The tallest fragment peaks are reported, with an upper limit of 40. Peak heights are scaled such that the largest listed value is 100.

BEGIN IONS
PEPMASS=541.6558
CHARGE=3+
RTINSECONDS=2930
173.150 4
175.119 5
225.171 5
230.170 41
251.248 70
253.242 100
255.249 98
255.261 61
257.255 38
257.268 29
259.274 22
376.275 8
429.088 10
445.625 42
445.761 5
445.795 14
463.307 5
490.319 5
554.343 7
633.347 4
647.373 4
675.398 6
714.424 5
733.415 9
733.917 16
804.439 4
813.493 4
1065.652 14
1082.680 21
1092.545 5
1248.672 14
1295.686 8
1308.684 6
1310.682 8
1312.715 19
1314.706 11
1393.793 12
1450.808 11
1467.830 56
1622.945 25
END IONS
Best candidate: (+229.16)-TMK(+229.16)ENANK(+229.16) - very likely
PTMs: a TMT 6/10/11-plex tag on the N-terminus, a TMT 6/10/11-plex tag on K3 and a TMT 6/10/11-plex tag on K8 | Error: +1.6 ppm | Explained intensity: 11% | Bonds covered: 4 of 7 | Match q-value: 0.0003 | Neutral mass: 1621.946 Da | Residues whose order the peaks leave open: T1-K3, N5-A6
What each peak is:
376.275 → y1
490.319 → y2
675.398 → y4
804.439 → y5
1622.945 → precursor
230.170 → cleaved tag

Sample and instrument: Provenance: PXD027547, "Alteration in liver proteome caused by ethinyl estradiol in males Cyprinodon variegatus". The sample is from Cyprinodon variegatus. Recorded for this sample: run type: fraction series; material: liver; sex: male; TMT mix: 5 ethinyl estradiol 100 ng/L pools and 5 solvent control (DMSO) pools; time: 7 days exposure. The proteins were cleaved with trypsin. Instrument used: LTQ Orbitrap Elite.